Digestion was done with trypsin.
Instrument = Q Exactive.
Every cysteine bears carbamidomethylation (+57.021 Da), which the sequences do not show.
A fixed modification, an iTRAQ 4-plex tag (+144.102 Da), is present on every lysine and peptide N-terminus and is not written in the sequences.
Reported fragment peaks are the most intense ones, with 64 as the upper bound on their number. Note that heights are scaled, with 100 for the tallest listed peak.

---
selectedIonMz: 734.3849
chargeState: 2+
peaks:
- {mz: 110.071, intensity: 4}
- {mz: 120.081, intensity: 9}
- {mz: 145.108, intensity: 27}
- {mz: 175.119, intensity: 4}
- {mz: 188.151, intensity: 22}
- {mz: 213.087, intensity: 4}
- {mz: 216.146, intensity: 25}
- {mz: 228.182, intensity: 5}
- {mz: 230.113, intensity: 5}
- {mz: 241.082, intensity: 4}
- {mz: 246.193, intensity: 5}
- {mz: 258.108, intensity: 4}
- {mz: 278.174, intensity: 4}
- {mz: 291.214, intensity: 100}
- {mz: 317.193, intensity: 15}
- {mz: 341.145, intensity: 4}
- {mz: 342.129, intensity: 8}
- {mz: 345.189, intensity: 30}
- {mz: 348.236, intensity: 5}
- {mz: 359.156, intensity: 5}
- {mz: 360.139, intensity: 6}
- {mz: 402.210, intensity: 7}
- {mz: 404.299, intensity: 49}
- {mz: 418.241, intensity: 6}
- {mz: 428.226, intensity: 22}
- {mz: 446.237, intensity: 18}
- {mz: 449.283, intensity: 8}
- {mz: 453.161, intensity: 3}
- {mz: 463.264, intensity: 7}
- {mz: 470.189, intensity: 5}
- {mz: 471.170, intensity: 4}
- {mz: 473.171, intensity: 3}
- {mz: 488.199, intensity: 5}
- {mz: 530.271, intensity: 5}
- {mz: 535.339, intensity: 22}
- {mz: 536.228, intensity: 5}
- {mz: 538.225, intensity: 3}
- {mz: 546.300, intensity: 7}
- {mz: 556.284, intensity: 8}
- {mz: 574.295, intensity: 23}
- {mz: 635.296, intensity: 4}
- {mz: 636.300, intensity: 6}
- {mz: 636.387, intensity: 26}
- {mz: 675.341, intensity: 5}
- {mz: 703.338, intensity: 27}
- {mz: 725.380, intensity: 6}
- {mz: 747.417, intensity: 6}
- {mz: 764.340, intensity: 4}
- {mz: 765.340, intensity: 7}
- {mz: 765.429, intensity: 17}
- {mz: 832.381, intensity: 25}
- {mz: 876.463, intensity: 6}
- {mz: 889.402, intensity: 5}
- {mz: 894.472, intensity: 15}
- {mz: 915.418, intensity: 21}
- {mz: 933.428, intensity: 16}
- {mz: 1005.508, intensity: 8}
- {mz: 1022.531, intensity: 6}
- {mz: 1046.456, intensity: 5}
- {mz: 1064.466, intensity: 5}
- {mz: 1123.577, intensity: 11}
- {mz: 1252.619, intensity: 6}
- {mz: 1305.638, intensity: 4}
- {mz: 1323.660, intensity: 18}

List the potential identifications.
AETQEETMIK - secure

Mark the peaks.
145.108 intact tag; 188.151 a1; 216.146 b1; 230.113 TQ internal; 258.108 QE internal; 291.214 y1; 317.193 a2; 341.145 ETQ-H2O internal; 342.129 EET-H2O internal; 345.189 b2; 359.156 ETQ internal; 360.139 EET internal; 404.299 y2; 418.241 a3; 428.226 b3-H2O; 446.237 b3; 488.199 ETQE internal; 535.339 y3; 546.300 a4; 556.284 b4-H2O; 574.295 b4; 636.387 y4; 675.341 a5; 703.338 b5; 725.380 precursor-H2O++; 747.417 y5-H2O; 765.429 y5; 832.381 b6; 876.463 y6-H2O; 894.472 y6; 915.418 b7-H2O; 933.428 b7; 1005.508 y7-NH3; 1022.531 y7; 1046.456 b8-H2O; 1064.466 b8; 1123.577 y8; 1252.619 y9

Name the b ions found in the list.
b1, b2, b3, b4, b5, b6, b7 and b8.